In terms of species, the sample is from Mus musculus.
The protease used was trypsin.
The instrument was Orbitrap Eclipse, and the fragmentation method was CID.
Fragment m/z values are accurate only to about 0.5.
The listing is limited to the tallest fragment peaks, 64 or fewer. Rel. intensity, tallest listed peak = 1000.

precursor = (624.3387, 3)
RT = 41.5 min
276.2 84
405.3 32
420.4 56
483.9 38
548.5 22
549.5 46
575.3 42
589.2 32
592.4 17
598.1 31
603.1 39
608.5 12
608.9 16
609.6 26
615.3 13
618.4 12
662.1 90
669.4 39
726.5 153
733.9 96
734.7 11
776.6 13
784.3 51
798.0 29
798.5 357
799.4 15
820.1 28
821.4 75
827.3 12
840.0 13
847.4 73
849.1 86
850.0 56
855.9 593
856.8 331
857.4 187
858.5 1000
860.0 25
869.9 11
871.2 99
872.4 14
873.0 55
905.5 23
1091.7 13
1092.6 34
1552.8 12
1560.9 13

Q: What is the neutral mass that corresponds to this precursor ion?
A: It comes to 1869.994 Da, via (m/z − 1.00728) × 3.

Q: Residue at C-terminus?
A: R = arginine.

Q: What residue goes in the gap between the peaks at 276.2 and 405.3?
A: Spacing 129.1 -> glutamate (E), residue mass 129.0.

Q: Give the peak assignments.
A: 276.2 [y2], 405.3 [y3], 420.4 [b1], 483.9 [y5++], 548.5 [y6++], 549.5 [b2], 662.1 [y8++], 669.4 [b6++], 726.5 [y9++], 733.9 [b7++], 776.6 [b4], 798.5 [b8++], 849.1 [b9++], 905.5 [b5]

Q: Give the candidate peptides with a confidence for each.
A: (tmtpro)-DELNEK(tmtpro)EETR, secure, 99%

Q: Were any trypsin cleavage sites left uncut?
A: 1 left uncut: after K6.

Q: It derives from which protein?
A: Retinaldehyde-binding protein 1 (Rlbp1, Q9Z275), residues 50 to 59.

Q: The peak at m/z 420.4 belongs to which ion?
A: m/z 420.4 is assigned as b1, that is, the first residue (D), charge 1+.